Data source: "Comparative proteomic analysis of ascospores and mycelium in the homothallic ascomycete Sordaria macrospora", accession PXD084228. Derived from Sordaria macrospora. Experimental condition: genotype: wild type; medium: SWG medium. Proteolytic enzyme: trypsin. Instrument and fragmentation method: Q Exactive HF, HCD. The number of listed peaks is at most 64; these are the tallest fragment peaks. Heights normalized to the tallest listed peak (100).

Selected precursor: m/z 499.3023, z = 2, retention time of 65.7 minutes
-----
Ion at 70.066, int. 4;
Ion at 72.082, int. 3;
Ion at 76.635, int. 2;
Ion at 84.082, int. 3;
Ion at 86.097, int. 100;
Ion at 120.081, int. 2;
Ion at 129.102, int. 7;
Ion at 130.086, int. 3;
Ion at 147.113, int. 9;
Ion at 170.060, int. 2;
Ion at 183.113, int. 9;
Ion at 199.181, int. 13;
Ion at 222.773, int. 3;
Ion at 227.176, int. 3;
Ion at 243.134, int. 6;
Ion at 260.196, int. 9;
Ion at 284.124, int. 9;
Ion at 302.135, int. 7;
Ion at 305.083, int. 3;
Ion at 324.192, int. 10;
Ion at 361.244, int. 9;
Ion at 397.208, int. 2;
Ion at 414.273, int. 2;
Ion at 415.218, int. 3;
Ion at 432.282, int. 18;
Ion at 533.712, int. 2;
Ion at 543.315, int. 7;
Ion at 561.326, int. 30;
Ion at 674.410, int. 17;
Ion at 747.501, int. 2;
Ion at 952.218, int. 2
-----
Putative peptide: [Gln->pyro-Glu]-QVLLEATLK (confidence 99%)
Mods: cyclisation to pyroglutamate on the N-terminus; Calculated monoisotopic mass: 996.5855 Da; Error: +4.5 ppm; Share of listed intensity explained: 92%
Peak assignments:
-----
Ion at 70.066, int. 4 [none];
Ion at 72.082, int. 3 [imm(V)];
Ion at 76.635, int. 2 [none];
Ion at 84.082, int. 3 [imm(K-NH3)];
Ion at 86.097, int. 100 [imm(L/I)];
Ion at 120.081, int. 2 [none];
Ion at 129.102, int. 7 [y1-H2O];
Ion at 130.086, int. 3 [y1-NH3];
Ion at 147.113, int. 9 [y1];
Ion at 170.060, int. 2 [none];
Ion at 183.113, int. 9 [a2];
Ion at 199.181, int. 13 [internal LL-CO];
Ion at 222.773, int. 3 [none];
Ion at 227.176, int. 3 [internal LL];
Ion at 243.134, int. 6 [internal LE];
Ion at 260.196, int. 9 [y2];
Ion at 284.124, int. 9 [internal EAT-H2O];
Ion at 302.135, int. 7 [internal EAT];
Ion at 305.083, int. 3 [none];
Ion at 324.192, int. 10 [b3];
Ion at 361.244, int. 9 [y3];
Ion at 397.208, int. 2 [none];
Ion at 414.273, int. 2 [y4-H2O];
Ion at 415.218, int. 3 [internal LEAT];
Ion at 432.282, int. 18 [y4];
Ion at 533.712, int. 2 [none];
Ion at 543.315, int. 7 [y5-H2O];
Ion at 561.326, int. 30 [y5];
Ion at 674.410, int. 17 [y6];
Ion at 747.501, int. 2 [none];
Ion at 952.218, int. 2 [none]
-----